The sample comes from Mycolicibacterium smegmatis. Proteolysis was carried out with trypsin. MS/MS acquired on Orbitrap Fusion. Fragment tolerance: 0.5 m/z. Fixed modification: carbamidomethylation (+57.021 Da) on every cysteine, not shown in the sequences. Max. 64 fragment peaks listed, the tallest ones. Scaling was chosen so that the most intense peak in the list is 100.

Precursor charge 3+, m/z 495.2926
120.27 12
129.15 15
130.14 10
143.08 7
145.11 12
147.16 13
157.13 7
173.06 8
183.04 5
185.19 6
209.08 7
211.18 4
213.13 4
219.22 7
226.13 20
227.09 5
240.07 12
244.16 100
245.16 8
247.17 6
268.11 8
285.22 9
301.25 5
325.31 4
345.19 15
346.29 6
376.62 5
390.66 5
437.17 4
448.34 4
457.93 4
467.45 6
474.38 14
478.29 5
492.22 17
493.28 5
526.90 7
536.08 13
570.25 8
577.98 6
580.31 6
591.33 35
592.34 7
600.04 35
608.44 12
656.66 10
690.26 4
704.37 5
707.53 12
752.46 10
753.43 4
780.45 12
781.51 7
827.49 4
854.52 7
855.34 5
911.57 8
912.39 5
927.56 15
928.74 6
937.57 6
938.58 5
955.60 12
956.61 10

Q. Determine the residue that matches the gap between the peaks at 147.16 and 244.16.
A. Peak-to-peak difference 97.00; matches proline (P), residue mass 97.05.

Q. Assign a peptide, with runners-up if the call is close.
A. DGIQRPLIVFTPK (secure)

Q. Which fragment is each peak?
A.
147.16: y1
244.16: y2
345.19: y3
492.22: y4
591.33: y5
704.37: y6
457.93: y8²⁺
536.08: y9²⁺
600.04: y10²⁺
656.66: y11²⁺
173.06: b2
570.25: b5
780.45: b7
390.66: b7²⁺
129.15: y1-H2O
226.13: y2-H2O
268.11: b3-H2O
145.11: a2
493.28: y4+i
592.34: y5+i
781.51: b7+i

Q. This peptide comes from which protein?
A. Multifunctional 2-oxoglutarate metabolism enzyme (kgd, A0R2B1), residues 1058 to 1070.

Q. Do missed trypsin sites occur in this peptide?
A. The peptide contains none.